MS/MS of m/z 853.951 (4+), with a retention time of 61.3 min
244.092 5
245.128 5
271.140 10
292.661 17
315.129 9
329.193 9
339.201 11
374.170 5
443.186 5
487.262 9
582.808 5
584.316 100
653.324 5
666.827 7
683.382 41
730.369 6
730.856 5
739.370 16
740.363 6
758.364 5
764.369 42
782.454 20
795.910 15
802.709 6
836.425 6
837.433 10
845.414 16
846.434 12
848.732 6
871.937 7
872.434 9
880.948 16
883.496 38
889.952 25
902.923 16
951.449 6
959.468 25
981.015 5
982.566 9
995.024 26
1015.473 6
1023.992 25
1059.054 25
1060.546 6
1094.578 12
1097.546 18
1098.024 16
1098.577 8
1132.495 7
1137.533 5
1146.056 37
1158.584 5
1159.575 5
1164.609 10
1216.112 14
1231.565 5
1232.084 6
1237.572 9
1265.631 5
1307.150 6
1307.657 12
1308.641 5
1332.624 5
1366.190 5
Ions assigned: 584.316 [y6+]; 683.382 [y7+]; 883.496 [y9+]; 995.024 [b19++]; 889.952 [b17++]; 1059.054 [b20++]; 782.454 [y8+]; 292.661 [y6++]; 880.948 [b17-H2O++]; 739.370 [b14++]; 795.910 [b15++]; 1216.112 [b23++]; 1094.578 [b21++]; 1307.657 [b25-NH3++]; 846.434 [b16++]; 339.201 [internal-PIQ]; 1164.609 [b11+]; 837.433 [b16-H2O++]; 982.566 [y10+]; 487.262 [y5+]; 329.193 [y3+]; 315.129 [internal-AQD]; 730.369 [b14-H2O++]; 1307.150 [b25-H2O++]; 582.808 [b11++]; 443.186 [internal-QAQD]; 730.856 [b14-NH3++]; 1265.631 [b24++]; 1158.584 [b22++]; 244.092 [internal-QD]; 653.324 [internal-PIQAQD]
ID: VLSANRHGLSEPSEITSPIQAQDVTVVPSAPGR
Match confidence: 99%
Chemical formula: C146H242N44O50
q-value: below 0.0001
Protein: Myomesin-2 (MYOM2, P54296)
Species: Homo sapiens
Stretches of unproven order: V1-E11, P12-E14, P18-I19, S29-A30, P31-R33

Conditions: The sample originates from Homo sapiens. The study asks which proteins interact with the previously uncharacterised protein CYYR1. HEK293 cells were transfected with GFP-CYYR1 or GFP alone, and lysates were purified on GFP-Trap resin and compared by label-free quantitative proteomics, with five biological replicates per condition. Recorded for this sample: strain: HEK293; material: cell lysate; extract: GFP-Trap affinity pull-down. The peptides result from digestion with trypsin. Instrument: Q Exactive HF-X (fragmentation by HCD).